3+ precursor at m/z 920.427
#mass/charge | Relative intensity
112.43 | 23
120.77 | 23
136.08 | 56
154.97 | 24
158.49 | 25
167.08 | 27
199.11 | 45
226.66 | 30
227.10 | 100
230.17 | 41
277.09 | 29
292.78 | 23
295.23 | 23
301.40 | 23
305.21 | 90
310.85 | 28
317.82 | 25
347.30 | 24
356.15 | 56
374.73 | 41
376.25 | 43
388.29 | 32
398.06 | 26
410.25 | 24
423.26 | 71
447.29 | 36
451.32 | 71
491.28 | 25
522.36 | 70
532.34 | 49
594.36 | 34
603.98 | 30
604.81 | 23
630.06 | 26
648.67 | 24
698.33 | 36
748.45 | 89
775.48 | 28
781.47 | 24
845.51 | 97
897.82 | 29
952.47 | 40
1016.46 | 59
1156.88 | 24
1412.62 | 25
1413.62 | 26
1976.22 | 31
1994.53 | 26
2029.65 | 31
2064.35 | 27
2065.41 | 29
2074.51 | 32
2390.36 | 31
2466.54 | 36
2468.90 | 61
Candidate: (tmtpro)-AAFNEDEDSEPEEM(ox)PPEAK(tmtpro) - 99%
Formula: C105[13C]14H181N23[15N]4O45S
Calculated monoisotopic mass: 2758.2777 Da
Intensity explained: 37%
Bonds covered: 9 of 18
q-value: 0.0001
Precursor neutral mass: 2758.259 Da
Cleavage: one end was not made by the enzyme
Ion assignments: 305.21 cleaved tag; 356.15 int. EPE; 374.73 y(4)++; 376.25 b(1); 423.26 y(5)++; 447.29 b(2); 451.32 y(1); 522.36 y(2); 594.36 b(3); 748.45 y(4); 845.51 y(5); 952.47 b(6); 1412.62 b(10); 1413.62 b(10) iso1

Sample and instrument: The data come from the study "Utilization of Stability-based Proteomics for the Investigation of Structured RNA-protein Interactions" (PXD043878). The material is from Homo sapiens. Enzyme: trypsin. MS/MS on Orbitrap Exploris 480, fragmentation by HCD.